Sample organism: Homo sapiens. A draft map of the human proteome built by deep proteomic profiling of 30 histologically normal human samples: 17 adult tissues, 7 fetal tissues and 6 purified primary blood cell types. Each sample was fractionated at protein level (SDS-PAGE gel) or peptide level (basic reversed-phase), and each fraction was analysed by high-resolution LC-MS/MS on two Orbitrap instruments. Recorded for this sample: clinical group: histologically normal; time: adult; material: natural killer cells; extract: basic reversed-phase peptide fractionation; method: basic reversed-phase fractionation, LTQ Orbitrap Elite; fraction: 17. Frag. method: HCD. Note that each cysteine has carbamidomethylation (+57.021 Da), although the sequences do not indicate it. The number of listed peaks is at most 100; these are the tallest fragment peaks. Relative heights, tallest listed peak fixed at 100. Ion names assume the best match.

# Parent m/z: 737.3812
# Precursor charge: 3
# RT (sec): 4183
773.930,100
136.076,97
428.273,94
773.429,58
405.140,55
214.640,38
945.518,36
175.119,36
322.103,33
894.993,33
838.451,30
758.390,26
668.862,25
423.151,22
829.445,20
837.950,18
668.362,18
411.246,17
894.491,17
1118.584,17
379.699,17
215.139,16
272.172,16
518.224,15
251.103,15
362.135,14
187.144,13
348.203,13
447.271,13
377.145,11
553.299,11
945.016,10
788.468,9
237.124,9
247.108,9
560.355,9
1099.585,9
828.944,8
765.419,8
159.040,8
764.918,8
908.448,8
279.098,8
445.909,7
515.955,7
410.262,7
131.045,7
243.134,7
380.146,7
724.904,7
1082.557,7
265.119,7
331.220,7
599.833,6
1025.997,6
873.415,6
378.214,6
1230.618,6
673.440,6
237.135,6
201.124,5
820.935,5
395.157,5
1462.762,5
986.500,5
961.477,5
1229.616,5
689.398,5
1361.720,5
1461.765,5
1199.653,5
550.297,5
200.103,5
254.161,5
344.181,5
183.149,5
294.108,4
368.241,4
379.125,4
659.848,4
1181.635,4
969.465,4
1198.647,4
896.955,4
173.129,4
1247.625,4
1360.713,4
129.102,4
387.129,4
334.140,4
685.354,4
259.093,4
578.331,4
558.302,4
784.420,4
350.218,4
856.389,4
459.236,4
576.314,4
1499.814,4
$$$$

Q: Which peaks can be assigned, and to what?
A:
mz,ion
175.119,y1
331.220,y2
428.273,y3
214.640,y3^2
758.390,y6
379.699,y6^2
873.415,y7
986.500,y8
1099.585,y9
550.297,y9^2
1198.647,y10
599.833,y10^2
668.362,y11^2
724.904,y12^2
773.429,y13^2
837.950,y14^2
894.491,y15^2
945.016,y16^2
159.040,b1
322.103,b2
423.151,b3
410.262,y3-H2O
411.246,y3-NH3
856.389,y7-NH3
1082.557,y9-NH3
1181.635,y10-NH3
659.848,y11-NH3^2
764.918,y13-NH3^2
828.944,y14-H2O^2
405.140,b3-H2O
518.224,b4-H2O
131.045,a1
294.108,a2
395.157,a3
187.144,internal TL-CO
215.139,internal TL
237.124,internal YT-CO
237.135,internal HV
243.134,internal LE
247.108,internal YT-H2O
254.161,internal PR
265.119,internal YT
344.181,internal TLE
348.203,internal PLH
350.218,internal LHV
447.271,internal PLHV
560.355,internal PLHVL
673.440,internal PLHVLL
136.076,imm(Y)
668.862,y11^2 isotope
765.419,y13-NH3^2 isotope
773.930,y13^2 isotope
838.451,y14^2 isotope
894.993,y15^2 isotope
1199.653,y10 isotope

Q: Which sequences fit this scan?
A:
* (carb)-DYTLEPLHVLLDSQDPRR (confidence 0.99)